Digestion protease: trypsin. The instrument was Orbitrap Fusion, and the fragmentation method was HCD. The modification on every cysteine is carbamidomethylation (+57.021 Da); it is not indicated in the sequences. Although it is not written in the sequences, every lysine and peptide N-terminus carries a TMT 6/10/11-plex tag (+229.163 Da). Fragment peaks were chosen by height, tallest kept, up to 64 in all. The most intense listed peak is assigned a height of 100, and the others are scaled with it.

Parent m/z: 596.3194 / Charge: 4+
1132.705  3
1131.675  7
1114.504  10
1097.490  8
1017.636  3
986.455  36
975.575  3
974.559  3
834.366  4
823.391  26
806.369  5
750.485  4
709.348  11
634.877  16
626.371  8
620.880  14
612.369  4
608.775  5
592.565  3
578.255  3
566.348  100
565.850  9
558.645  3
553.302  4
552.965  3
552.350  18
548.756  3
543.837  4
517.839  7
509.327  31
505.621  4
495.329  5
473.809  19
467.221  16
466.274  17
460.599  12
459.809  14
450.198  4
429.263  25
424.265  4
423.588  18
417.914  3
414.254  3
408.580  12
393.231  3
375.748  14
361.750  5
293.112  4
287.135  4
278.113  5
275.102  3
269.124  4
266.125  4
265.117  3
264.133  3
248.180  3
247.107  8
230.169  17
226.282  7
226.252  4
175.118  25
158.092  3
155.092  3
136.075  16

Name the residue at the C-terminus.
Arginine (R).

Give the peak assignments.
ion	m/z
y1	175.12
y3	467.22
y5	709.35
y6	823.39
y7	986.46
y8	1114.50
b1	393.23
b2	750.49
b2++	375.75
b4++	473.81
b5	1017.64
b5++	509.33
b6++	566.35
b7++	634.88
b7+++	423.59
b8+++	466.27
b10+++	558.65
y1-NH3	158.09
y2-NH3	287.14
y3-NH3	450.20
y4-H2O	578.26
y6-NH3	806.37
y8-NH3	1097.49
y8-H2O++	548.76
int(EY-CO)	265.12
int(HQ)	266.13
int(EY-H2O)	275.10
int(YN)	278.11
int(EY)	293.11
imm. Y	136.08
tag ion	230.17

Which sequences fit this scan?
{"YKPVANHQYNIEYER": 0.99}

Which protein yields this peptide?
General transcription factor IIF subunit 2 (GTF2F2, P13984), residues 153 to 167.

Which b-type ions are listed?
b1, b2, b4, b5, b6, b7, b8 and b10.

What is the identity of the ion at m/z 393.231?
The identity of the m/z 393.231 peak is b1: the first residue (Y), charge 1+.

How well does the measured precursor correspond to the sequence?
Since the calculated m/z is 596.3206, the error works out to -2.0 ppm.